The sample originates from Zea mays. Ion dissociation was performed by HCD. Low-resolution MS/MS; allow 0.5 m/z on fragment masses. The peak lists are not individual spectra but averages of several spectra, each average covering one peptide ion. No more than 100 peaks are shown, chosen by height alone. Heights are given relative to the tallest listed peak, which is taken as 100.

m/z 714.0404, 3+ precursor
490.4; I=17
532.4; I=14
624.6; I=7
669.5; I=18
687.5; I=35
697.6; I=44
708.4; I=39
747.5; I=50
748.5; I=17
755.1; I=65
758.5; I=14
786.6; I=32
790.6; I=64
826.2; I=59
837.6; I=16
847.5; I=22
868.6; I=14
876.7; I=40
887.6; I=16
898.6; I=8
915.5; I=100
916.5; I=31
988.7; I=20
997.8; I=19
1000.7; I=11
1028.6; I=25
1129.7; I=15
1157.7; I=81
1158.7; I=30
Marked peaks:
* 490.4 = y4
* 747.5 = y7 +DAA
* 687.5 = b6
* 786.6 = b7 +V
* 915.5 = b8 +E
* 1028.6 = b9 +I
* 1157.7 = b10 +E
* 697.6 = b12²⁺ +HV
* 755.1 = b13²⁺ +D
* 790.6 = b14²⁺ +A
* 826.2 = b15²⁺ +A
* 876.7 = b16²⁺ +T
* 997.8 = b18²⁺ +LE
* 898.6 = b8-NH3
* 988.7 = b18-H2O²⁺
* 758.5 = a7
* 887.6 = a8
* 1000.7 = a9
* 708.4 = prec-H2O³⁺
* 748.5 = y7 M+1
* 916.5 = b8 M+1
* 1158.7 = b10 M+1
Likeliest peptide: RC(cam)GVLTVEIEHVDAATLEK
Estimated probability: 0.99
Modified residues: carbamidomethylation on C2; Calculated mass: 2139.0994 Da; Cleavages seen: 11 of 18; Order not fixed by the main ion series: R1-T6, H11-V12, L17-E18